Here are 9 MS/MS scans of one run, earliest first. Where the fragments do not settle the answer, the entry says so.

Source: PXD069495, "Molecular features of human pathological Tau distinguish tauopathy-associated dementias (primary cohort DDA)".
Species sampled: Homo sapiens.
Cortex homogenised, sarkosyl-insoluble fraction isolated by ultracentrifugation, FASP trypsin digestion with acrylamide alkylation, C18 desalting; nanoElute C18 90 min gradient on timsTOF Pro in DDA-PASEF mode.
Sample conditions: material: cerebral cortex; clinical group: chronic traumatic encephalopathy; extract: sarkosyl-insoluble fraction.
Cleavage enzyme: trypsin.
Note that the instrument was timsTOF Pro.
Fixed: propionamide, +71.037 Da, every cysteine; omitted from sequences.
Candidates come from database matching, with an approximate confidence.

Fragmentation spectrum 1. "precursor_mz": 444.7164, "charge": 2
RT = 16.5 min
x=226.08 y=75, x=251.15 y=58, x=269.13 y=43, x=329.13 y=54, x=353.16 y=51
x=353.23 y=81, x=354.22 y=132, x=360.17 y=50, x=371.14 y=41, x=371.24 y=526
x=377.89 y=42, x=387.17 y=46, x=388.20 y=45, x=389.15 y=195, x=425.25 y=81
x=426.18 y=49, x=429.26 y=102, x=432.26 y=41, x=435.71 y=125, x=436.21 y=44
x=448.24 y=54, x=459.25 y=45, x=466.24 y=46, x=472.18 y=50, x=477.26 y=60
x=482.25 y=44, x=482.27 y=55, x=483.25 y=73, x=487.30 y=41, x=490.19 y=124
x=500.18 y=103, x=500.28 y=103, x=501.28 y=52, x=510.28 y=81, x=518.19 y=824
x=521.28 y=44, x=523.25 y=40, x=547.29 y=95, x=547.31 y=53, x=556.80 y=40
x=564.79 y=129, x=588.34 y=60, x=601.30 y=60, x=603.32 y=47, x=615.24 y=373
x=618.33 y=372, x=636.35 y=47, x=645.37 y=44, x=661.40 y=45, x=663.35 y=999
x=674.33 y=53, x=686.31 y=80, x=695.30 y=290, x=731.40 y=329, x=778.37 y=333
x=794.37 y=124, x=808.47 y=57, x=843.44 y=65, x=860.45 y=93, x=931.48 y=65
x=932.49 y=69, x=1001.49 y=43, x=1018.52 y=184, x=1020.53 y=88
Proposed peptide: QD[Dehydrated]YEPVR
Probability: 0.55
Fragment ions: 371.24 = y3, 500.28 = y4, 663.35 = y5, 226.08 = b2, 389.15 = b3, 518.19 = b4, 615.24 = b5, 353.23 = y3-H2O, 354.22 = y3-NH3, 482.27 = y4-H2O, 483.25 = y4-NH3, 371.14 = b3-H2O, 500.18 = b4-H2O, 490.19 = a4, 435.71 = p-H2O^2+, 436.21 = p-NH3^2+

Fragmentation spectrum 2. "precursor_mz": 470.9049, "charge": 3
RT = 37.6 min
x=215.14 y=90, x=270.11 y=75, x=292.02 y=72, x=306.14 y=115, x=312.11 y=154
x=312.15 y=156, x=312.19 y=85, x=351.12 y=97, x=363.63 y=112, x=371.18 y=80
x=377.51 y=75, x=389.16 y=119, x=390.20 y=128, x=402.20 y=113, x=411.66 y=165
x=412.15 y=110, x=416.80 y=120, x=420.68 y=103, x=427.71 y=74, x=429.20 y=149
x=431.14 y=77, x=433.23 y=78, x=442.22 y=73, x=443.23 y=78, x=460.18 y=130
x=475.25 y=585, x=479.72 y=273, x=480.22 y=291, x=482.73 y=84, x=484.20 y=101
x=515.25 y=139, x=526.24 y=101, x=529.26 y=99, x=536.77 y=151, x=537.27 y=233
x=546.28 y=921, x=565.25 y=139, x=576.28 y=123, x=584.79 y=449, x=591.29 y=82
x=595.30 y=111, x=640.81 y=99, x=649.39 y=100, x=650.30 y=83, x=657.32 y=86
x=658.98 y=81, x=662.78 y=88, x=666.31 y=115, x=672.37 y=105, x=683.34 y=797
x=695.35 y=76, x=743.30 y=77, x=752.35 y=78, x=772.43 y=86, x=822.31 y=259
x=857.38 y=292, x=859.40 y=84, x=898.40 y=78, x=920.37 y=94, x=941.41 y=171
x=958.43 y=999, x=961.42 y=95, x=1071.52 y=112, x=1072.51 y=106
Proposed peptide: LEPITCHAWNR
Probability: 0.99
Calculated monoisotopic mass: 1409.6874 Da; Source protein: Actin-related protein 2/3 complex subunit 1A (ARPC1A, Q92747); Position in protein: 8-18; Order taken from the database: L1-E2, W9-R11
Fragment ions: 475.25 = y3, 546.28 = y4, 683.34 = y5, 857.38 = y6, 429.20 = y6^2+, 958.43 = y7, 479.72 = y7^2+, 1071.52 = y8, 584.79 = y9^2+, 390.20 = y9^3+, 529.26 = y4-NH3, 666.31 = y5-NH3, 420.68 = y6-NH3^2+, 941.41 = y7-NH3, 640.81 = y10-NH3^2+, 215.14 = a2, 312.19 = a3, 312.11 = internal CH, 484.20 = internal TCHA, 480.22 = y7^2+ M+1

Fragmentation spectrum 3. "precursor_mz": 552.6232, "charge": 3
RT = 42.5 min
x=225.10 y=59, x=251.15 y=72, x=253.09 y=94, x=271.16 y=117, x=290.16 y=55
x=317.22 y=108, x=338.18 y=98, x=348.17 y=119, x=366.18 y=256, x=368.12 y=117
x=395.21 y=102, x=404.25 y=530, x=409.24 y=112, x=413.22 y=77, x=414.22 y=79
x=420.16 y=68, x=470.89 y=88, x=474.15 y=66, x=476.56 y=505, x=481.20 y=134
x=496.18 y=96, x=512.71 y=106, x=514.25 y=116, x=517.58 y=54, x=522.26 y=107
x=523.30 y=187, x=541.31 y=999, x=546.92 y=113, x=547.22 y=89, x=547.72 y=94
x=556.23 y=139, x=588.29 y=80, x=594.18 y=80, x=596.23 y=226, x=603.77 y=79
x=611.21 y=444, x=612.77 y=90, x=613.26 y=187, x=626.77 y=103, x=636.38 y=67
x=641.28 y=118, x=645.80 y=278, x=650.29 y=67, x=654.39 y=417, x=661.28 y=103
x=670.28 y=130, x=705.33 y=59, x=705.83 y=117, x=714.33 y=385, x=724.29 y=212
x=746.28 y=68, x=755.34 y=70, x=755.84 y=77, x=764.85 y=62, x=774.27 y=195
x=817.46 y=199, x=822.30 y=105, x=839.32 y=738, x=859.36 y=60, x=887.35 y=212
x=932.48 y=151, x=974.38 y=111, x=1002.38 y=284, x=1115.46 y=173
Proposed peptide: VIGIECSSISDYAVK picked at isotope +1
Probability: 0.45
Fragment ions: 317.22 = y3

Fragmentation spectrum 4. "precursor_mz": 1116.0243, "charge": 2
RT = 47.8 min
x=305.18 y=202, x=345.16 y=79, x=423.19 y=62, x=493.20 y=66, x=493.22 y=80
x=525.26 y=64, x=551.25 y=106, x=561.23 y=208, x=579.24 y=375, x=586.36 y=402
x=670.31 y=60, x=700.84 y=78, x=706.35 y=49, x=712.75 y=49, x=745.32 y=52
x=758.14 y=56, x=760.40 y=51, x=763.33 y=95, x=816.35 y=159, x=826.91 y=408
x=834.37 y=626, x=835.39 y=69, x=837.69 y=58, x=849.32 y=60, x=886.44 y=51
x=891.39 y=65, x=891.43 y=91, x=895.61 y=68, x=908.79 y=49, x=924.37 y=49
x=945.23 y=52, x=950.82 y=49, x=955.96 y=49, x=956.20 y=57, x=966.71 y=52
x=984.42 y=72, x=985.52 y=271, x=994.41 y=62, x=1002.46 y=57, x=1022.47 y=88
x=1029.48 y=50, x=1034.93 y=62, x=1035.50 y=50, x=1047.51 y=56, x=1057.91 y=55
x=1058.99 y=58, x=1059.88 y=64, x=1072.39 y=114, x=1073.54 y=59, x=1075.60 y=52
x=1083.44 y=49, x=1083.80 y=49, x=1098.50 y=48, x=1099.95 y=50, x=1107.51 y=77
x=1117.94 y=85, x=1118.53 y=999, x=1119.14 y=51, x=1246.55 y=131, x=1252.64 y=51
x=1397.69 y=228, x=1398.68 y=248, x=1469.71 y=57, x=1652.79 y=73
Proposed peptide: SSFGAEPSAPGGGGSPGACPALGTK
Probability: 0.90
Calculated monoisotopic mass: 2230.0324 Da; Source protein: Reticulon-3 (RTN3, O95197); Position in protein: 16-40; Order taken from the database: S1-A5, P7-S8, P10-S15, P16-A18, P20-L22, G23-K25
Fragment ions: 305.18 = y3, 586.36 = y6, 760.40 = y7, 985.52 = y10, 1397.69 = y16, 1652.79 = y19, 826.91 = y19^2+, 891.43 = y20^2+, 579.24 = b6, 763.33 = b8, 834.37 = b9, 1246.55 = b15, 561.23 = b6-H2O, 745.32 = b8-H2O, 816.35 = b9-H2O, 551.25 = a6, 1107.51 = p-NH3^2+, 1398.68 = y16 M+1

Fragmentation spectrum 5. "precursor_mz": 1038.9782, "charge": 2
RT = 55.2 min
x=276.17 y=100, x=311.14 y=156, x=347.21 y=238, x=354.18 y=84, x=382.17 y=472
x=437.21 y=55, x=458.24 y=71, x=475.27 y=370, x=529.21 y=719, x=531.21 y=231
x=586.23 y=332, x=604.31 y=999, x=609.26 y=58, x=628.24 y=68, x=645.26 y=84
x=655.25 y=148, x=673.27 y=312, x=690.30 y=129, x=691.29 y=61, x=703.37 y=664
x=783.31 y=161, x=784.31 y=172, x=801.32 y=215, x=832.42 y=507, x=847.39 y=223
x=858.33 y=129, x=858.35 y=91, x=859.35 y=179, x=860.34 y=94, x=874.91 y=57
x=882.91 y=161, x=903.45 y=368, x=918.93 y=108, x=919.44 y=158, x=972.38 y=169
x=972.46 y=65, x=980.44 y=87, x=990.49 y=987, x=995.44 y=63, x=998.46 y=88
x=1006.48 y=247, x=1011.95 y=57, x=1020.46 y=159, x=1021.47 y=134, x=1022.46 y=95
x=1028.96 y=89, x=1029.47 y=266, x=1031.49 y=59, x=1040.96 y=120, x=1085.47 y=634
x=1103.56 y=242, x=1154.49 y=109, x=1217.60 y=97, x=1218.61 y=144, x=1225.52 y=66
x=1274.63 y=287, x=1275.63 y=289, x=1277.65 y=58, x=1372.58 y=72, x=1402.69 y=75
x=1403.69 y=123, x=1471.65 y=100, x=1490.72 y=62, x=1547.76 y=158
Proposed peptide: Q[Deamidated]QAAMGSQGNLSAEVEQATR
Probability: 0.85
Could also be: QQAAMGSQGN[Deamidated]LSAEVEQATR, 0.05
Localization is not certain.
Calculated monoisotopic mass: 2075.9542 Da; Source protein: V-type proton ATPase subunit G 2 (ATP6V1G2, O95670); Position in protein: 59-78; Order taken from the database: Q1-A3, A4-S7, T19-R20
Fragment ions (best match): 276.17 = y2, 347.21 = y3, 475.27 = y4, 604.31 = y5, 703.37 = y6, 832.42 = y7, 903.45 = y8, 990.49 = y9, 1103.56 = y10, 1217.60 = y11, 1274.63 = y12, 1402.69 = y13, 874.91 = y17^2+, 860.34 = b9, 458.24 = y4-NH3, 972.46 = y9-H2O, 311.14 = b3-H2O, 382.17 = b4-H2O, 1218.61 = y11 M+1, 1275.63 = y12 M+1, 1403.69 = y13 M+1

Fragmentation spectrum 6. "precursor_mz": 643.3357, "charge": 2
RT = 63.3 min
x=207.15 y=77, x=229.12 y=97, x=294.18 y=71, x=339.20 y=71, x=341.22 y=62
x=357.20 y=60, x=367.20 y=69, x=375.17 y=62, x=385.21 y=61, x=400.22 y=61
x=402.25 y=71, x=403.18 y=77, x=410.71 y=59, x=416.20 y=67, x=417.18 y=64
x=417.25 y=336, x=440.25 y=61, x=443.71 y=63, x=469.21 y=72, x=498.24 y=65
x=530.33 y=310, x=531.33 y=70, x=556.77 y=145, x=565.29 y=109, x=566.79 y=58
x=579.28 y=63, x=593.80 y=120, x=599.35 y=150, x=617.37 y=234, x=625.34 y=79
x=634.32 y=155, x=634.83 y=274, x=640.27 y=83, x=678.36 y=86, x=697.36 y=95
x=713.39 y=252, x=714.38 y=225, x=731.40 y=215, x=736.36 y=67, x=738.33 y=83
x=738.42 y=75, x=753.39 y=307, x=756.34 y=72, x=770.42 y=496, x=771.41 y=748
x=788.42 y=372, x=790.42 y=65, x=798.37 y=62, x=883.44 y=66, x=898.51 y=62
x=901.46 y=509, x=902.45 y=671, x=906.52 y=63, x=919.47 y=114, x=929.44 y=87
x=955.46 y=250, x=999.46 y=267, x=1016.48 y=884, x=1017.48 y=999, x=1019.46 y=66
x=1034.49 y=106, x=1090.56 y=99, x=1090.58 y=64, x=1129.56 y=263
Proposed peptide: GVIDMGNS[Dehydrated]LIER
Probability: 0.75
Fragment ions: 417.25 = y3, 530.33 = y4, 599.35 = y5, 713.39 = y6, 357.20 = y6^2+, 770.42 = y7, 901.46 = y8, 1016.48 = y9, 1129.56 = y10, 565.29 = y10^2+, 385.21 = b4, 756.34 = b8, 400.22 = y3-NH3, 753.39 = y7-NH3, 883.44 = y8-H2O, 999.46 = y9-NH3, 556.77 = y10-NH3^2+, 367.20 = b4-H2O, 498.24 = b5-H2O, 738.33 = b8-H2O, 634.32 = p-H2O^2+, 634.83 = p-NH3^2+, 229.12 = internal ID, 417.18 = internal IDMG, 1017.48 = y9 M+1

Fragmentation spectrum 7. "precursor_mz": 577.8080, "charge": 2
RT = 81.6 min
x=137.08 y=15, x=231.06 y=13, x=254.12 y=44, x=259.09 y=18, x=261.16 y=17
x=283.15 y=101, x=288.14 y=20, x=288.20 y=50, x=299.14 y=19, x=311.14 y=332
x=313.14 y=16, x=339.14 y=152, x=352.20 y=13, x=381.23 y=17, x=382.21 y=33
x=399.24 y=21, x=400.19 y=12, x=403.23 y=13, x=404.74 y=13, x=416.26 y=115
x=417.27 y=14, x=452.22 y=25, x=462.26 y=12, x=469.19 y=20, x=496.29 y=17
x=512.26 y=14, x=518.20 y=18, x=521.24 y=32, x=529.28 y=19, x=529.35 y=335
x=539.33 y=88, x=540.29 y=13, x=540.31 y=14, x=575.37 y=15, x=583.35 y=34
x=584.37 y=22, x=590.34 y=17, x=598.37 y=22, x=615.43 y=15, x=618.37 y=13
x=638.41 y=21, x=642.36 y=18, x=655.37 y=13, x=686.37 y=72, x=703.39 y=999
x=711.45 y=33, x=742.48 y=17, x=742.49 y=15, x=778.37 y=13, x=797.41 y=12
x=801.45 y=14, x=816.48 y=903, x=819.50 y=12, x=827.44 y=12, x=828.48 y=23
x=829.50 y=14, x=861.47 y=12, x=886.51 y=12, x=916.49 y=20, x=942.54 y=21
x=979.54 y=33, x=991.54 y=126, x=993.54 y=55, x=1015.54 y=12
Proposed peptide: [Formyl]-YFLCLQLR
Probability: 0.30
Fragment ions: 288.20 = y2, 416.26 = y3, 529.35 = y4, 703.39 = y5, 352.20 = y5^2+, 816.48 = y6, 339.14 = b2, 452.22 = b3, 399.24 = y3-NH3, 686.37 = y5-NH3, 311.14 = a2, 261.16 = internal FL, 288.14 = internal LC, 529.28 = internal LCLQ

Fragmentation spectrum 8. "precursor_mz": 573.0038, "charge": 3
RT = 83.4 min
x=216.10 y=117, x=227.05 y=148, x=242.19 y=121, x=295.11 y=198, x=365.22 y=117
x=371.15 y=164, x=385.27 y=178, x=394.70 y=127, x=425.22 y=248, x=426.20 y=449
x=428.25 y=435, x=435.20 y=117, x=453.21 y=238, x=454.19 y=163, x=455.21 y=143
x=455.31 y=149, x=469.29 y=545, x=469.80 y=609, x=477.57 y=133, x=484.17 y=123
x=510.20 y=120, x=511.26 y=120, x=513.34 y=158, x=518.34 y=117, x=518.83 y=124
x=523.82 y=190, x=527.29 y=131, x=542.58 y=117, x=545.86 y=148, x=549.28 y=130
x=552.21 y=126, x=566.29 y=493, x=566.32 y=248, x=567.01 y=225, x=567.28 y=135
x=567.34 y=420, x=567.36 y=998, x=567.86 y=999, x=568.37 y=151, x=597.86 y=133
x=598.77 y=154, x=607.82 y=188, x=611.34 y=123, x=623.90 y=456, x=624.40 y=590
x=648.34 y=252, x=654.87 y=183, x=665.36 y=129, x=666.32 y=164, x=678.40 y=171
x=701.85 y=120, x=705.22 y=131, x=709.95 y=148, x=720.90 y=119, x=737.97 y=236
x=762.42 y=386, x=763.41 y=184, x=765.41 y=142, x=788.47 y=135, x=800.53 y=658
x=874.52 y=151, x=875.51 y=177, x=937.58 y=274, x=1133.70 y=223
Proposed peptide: QN[Deamidated]GGLIPVHSLNLLLK
Probability: 0.85
Calculated monoisotopic mass: 1715.9934 Da; Source protein: Intermembrane lipid transfer protein VPS13A (VPS13A, Q96RL7); Position in protein: 2794-2809; Order taken from the database: Q1-L5, S10-K16
Fragment ions: 800.53 = y7, 937.58 = y8, 469.29 = y8^2+, 518.83 = y9^2+, 1133.70 = y10, 567.36 = y10^2+, 623.90 = y11^2+, 242.19 = y2-H2O, 453.21 = b5-H2O, 454.19 = b5-NH3, 566.29 = b6-H2O, 567.28 = b6-NH3, 762.42 = b8-H2O, 763.41 = b8-NH3, 607.82 = b12-NH3^2+, 720.90 = b14-NH3^2+, 567.01 = p-H2O^3+, 567.34 = p-NH3^3+, 428.25 = internal SLNL, 648.34 = internal PVHSLN, 469.80 = y8^2+ M+1, 567.86 = y10^2+ M+1, 624.40 = y11^2+ M+1

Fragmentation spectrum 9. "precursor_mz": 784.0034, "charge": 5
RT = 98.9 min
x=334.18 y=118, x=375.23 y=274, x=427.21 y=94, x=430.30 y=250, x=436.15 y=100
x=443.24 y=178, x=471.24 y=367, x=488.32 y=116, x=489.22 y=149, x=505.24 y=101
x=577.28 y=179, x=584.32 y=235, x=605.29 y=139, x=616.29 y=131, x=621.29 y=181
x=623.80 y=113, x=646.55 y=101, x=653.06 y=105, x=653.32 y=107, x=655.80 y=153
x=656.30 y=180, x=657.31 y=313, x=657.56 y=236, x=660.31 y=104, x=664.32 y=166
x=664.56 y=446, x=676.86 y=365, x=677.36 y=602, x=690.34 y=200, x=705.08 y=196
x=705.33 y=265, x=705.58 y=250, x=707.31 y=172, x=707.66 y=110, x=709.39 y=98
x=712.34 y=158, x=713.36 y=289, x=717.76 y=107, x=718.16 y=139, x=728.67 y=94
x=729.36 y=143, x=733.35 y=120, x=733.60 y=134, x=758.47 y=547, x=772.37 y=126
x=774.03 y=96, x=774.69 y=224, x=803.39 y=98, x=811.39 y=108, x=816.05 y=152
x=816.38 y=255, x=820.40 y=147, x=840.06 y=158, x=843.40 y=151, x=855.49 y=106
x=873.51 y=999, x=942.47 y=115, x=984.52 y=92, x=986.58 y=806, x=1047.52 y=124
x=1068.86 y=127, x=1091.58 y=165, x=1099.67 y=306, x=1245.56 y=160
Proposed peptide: SFVHLEPM[Oxidation]SHELPCGHTQTVQAHYILN[Deamidated]GGTLLGLK
Probability: 0.80
Could also be: SFVHLEP[Oxidation]MSHELPCGHTQTVQAHYILN[Deamidated]GGTLLGLK, 0.10
Localization is not certain.
Source protein: Alpha-2-macroglobulin (A2M, P01023); Position in protein: 457-491
Fragment ions (best match): 430.30 = y4, 758.47 = y8, 873.51 = y9, 986.58 = y10, 1099.67 = y11, 334.18 = b3, 471.24 = b4, 584.32 = b5, 713.36 = b6, 655.80 = b11^2+, 712.34 = b12^2+, 816.05 = b21^3+, 855.49 = y9-H2O, 443.24 = a4, 656.30 = b11^2+ M+1, 816.38 = b21^3+ M+1